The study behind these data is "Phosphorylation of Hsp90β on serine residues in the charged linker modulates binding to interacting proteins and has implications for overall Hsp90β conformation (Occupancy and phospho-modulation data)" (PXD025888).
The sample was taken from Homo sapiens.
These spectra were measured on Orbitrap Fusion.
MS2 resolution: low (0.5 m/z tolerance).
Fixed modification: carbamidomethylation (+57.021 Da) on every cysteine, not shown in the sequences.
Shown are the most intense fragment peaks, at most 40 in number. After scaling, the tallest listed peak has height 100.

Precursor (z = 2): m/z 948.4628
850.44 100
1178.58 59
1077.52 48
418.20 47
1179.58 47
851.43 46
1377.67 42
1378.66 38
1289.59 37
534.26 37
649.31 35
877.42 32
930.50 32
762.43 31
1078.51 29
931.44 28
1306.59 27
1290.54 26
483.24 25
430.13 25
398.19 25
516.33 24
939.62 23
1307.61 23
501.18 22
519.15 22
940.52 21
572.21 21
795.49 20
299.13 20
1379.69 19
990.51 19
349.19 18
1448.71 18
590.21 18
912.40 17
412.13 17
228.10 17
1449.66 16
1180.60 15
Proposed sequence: SDSGTAAQTSLDIDK(+8)NEK(+8)
Probability correct: 99%
Modifications: a heavy SILAC label on K15 and a heavy SILAC label on K18
Calculated monoisotopic mass: 1894.9091 Da
Intensity explained: 63%
Protein match: BRCA1-A complex subunit RAP80 (UIMC1, Q96RL1)
Position in protein: 545-562
Protein's organism: Homo sapiens
Neutral mass: 1894.911 Da
Residues the ladder does not order: S1-T5, N16-K18
Peak identities: y3 = 398.19, b5-H2O = 430.13, b6-H2O = 501.18, y4-H2O = 516.33, b6 = 519.15, y4 = 534.26, b7-H2O = 572.21, b7 = 590.21, y5 = 649.31, y6 = 762.43, y7 = 877.42, precursor-H2O(2+) = 939.62, y8 = 990.51, y9 = 1077.52, y9 M+1 = 1078.51, y10 = 1178.58, y10 M+1 = 1179.58, y11-NH3 = 1289.59, y11-NH3 M+1 = 1290.54, y11 = 1306.59, y11 M+1 = 1307.61, y12 = 1377.67, y12 M+1 = 1378.66, y13 = 1448.71, y13 M+1 = 1449.66